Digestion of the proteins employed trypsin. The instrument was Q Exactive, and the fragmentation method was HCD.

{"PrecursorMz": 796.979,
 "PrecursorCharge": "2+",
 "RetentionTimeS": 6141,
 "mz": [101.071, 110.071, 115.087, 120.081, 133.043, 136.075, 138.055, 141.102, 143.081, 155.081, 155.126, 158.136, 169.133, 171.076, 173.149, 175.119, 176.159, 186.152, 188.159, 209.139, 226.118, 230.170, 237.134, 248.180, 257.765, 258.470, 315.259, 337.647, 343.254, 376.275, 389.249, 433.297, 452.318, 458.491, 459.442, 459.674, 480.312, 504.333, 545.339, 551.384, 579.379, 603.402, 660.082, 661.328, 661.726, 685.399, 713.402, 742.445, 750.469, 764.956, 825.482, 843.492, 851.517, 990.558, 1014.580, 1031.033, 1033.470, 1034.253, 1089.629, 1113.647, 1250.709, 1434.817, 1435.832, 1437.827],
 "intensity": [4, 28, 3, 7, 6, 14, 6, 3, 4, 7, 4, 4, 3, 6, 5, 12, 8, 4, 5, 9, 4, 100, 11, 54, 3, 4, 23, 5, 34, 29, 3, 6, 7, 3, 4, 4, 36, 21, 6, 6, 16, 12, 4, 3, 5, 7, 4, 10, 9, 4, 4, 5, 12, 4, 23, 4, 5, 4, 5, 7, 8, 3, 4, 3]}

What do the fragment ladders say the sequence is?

At charge 2+, a precursor m/z of 796.979 gives a neutral mass of 1591.943 Da.

y series (read from the C-terminus; start 19.018, water plus a proton):
y1 376.275: +357.257 = K(+229.16)
y2 504.333: +128.058 = Q
y3 603.402: +99.069 = V
y4 750.469: +147.067 = F
y5 851.517: +101.048 = T
y6 1014.580: +163.063 = Y
y7 1113.647: +99.067 = V
y8 1250.709: +137.062 = H
The last y ion falls 342.24 short of MH+, which corresponds to L/I with the terminal +229.16

b series read N-terminus first; origin at a proton (1.007):
b1 343.254: +342.247 = L/I with the terminal +229.16
b2 480.312: +137.058 = H
b3 579.379: +99.067 = V
b4 742.445: +163.066 = Y
b5 843.492: +101.047 = T
b6 990.558: +147.066 = F
b7 1089.629: +99.071 = V
What is left from the last b ion to MH+ less water: 485.31 = a gap that may be K(+229.16) + Q (this step gives no order)

(+229.16)-IHVYTFVQK(+229.16) matches; calculated mass 1591.949 Da. The steps do not tell L from I, so the letters chosen there are not shown by the ladders.

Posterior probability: 99%
Labelled peaks: 230.170 is whole tag; 480.312 is b2; 343.254 is b1; 376.275 is y1; 110.071 is imm(H); 1014.580 is y6; 315.259 is a1; 504.333 is y2; 579.379 is b3; 136.075 is imm(Y); 603.402 is y3; 851.517 is y5; 237.134 is int. HV; 742.445 is b4; 750.469 is y4; 209.139 is int. HV-CO; 1250.709 is y8; 452.318 is a2; 1113.647 is y7; 120.081 is imm(F); 551.384 is a3; 843.492 is b5; 1089.629 is b7; 990.558 is b6; 825.482 is b5-H2O; 101.071 is imm(Q)